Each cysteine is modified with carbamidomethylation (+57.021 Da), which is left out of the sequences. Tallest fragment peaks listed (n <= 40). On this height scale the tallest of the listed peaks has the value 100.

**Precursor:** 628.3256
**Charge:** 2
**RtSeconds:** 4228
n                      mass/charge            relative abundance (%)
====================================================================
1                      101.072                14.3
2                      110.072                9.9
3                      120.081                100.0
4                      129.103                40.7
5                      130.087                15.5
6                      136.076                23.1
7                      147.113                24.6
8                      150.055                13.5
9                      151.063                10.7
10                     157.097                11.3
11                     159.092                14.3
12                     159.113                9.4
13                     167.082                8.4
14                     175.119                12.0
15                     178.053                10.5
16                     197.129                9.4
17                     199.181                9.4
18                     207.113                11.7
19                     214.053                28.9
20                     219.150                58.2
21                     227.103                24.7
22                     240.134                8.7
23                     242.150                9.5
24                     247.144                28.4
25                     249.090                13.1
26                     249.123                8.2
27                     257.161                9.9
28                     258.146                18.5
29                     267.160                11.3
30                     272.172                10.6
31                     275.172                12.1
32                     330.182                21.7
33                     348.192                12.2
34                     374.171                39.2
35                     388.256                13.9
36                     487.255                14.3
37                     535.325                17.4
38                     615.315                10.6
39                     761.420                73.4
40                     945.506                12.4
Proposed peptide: VFTM(ox)PEFLQK
Estimated probability: 0.99
Formula: C59H90N12O16S
Calculated mass: 1254.6318 Da
Cleavages seen: 7 of 9
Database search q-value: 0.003
Observed mass: 1254.637 Da
Residues whose order the peaks leave open: V1-F2, P5-E6
Ion assignments:
- 120.081: immonium F
- 761.420: y6
- 219.150: a2
- 129.103: y1-H2O
- 374.171: internal PEF
- 247.144: b2
- 227.103: internal PE
- 147.113: y1
- 330.182: b3-H2O
- 258.146: y2-NH3
- 535.325: y4
- 130.087: y1-NH3
- 101.072: immonium Q
- 487.255: internal PEFL
- 388.256: y3
- 249.090: internal TM(ox)
- 945.506: y8-CH4SO
- 348.192: b3
- 275.172: y2
- 615.315: internal PEFLQ
- 257.161: y2-H2O
- 242.150: internal LQ
- 249.123: internal FT

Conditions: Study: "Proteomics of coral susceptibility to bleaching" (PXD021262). Conditions of this sample: organism: Montipora capitata; material: coral tissue and skeletal matrix. Protease: trypsin. Acquisition details: instrument Q Exactive, fragmentation HCD.